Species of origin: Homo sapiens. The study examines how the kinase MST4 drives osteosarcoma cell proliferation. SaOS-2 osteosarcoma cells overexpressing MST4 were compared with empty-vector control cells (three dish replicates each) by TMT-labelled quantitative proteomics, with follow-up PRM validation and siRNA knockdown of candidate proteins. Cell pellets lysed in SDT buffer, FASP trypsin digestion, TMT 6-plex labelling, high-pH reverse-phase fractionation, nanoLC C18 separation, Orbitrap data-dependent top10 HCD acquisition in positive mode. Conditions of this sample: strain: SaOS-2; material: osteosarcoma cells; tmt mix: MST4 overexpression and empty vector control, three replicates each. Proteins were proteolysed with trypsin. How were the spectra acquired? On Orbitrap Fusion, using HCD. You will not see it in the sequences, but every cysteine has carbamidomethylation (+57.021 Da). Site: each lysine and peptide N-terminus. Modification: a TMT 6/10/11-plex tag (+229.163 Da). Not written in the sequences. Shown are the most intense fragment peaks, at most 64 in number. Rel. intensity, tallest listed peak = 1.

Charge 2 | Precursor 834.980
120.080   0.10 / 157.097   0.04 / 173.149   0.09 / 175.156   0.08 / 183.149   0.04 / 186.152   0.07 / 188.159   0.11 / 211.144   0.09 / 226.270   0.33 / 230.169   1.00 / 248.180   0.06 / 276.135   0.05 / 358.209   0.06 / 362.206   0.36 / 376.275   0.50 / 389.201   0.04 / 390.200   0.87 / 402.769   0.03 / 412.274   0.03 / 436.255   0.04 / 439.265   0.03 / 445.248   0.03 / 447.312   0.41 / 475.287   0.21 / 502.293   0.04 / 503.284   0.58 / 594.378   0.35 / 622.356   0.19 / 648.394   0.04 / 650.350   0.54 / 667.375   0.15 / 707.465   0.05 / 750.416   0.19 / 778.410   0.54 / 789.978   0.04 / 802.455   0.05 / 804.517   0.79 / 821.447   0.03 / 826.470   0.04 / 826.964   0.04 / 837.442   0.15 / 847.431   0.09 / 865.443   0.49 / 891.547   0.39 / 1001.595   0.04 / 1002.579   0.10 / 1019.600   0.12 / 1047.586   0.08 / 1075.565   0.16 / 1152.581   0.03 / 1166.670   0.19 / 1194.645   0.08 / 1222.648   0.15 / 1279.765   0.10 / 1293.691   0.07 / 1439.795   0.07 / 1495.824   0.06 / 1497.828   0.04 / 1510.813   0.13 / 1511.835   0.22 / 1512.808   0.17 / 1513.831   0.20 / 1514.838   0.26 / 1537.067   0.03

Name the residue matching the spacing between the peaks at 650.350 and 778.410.
Measured gap 128.060 versus residue mass 128.059: a match to glutamine (Q).

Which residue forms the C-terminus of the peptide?
That is lysine (K).

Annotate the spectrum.
376.275 = y1 | 447.312 = y2 | 594.378 = y3 | 707.465 = y4 | 804.517 = y5 | 891.547 = y6 | 1019.600 = y7 | 1166.670 = y8 | 1279.765 = y9 | 390.200 = b1 | 503.284 = b2 | 650.350 = b3 | 778.410 = b4 | 865.443 = b5 | 1075.565 = b7 | 1222.648 = b8 | 1293.691 = b9 | 1001.595 = y7-18 | 1002.579 = y7-17 | 847.431 = b5-18 | 362.206 = a1 | 475.287 = a2 | 622.356 = a3 | 750.416 = a4 | 837.442 = a5 | 1047.586 = a7 | 1194.645 = a8 | 826.470 = precursor-17(2+) | 183.149 = int(PL-28) | 211.144 = int(PL) | 276.135 = int(FQ) | 358.209 = int(PLF) | 120.080 = imm F | 230.169 = tag ion | 826.964 = precursor-17(2+) isotope

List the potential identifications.
* CLFQSPLFAK: confident